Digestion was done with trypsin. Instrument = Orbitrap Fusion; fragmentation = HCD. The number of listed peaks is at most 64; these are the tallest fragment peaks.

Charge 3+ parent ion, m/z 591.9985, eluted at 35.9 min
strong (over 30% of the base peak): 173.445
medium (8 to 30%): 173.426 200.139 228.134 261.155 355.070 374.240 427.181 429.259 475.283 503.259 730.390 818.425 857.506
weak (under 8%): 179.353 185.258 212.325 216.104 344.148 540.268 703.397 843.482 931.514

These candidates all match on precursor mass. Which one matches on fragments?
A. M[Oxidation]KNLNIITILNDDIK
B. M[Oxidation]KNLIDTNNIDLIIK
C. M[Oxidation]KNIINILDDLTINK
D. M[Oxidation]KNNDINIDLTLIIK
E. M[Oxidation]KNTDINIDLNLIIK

It's C: M[Oxidation]KNIINILDDLTINK. Matched b and y ions stand at 4 for A, 1 for B, 9 for C, 0 for D and 0 for E.

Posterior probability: 0.99
Matched peaks: 261.16: y2; 374.24: y3; 475.28: y4; 503.26: b4; 703.40: y6; 730.39: b6; 818.43: y7; 843.48: b7; 931.51: y8